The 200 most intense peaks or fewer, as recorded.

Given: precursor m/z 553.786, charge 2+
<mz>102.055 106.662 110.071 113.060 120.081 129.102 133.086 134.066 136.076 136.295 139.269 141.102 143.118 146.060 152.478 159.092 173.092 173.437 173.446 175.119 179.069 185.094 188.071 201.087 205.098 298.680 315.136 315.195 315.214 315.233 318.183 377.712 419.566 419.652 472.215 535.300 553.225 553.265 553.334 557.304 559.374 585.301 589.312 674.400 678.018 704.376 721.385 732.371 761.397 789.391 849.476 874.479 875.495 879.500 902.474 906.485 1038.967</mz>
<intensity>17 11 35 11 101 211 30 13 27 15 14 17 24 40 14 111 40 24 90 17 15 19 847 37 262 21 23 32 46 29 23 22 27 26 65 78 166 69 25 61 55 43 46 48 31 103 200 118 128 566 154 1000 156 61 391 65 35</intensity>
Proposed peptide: AEDRLFGLW, probability 0.99
Modifications: none
Calculated monoisotopic mass: 1105.5556 Da
Matched intensity: 53%
Backbone bonds with an ion: 6 of 8
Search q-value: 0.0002
Precursor neutral mass: 1105.557 Da
Assigned peaks:
m/z 102.055: immonium E
m/z 120.081: immonium F
m/z 159.092: immonium W
m/z 173.092: a2
m/z 201.087: b2
m/z 205.098: y1
m/z 318.183: y2
m/z 472.215: b4
m/z 557.304: a5
m/z 585.301: b5
m/z 704.376: a6
m/z 732.371: b6
m/z 761.397: a7
m/z 789.391: b7
m/z 874.479: a8
m/z 902.474: b8
m/z 906.485: y7

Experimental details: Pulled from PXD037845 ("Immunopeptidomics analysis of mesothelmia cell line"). The sample is from Homo sapiens. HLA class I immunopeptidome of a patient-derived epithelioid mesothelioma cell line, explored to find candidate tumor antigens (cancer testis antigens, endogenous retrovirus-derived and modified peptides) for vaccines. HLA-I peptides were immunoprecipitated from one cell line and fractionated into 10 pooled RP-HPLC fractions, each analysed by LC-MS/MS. The experiment did not involve protease digestion of the sample. Measured on Orbitrap Fusion.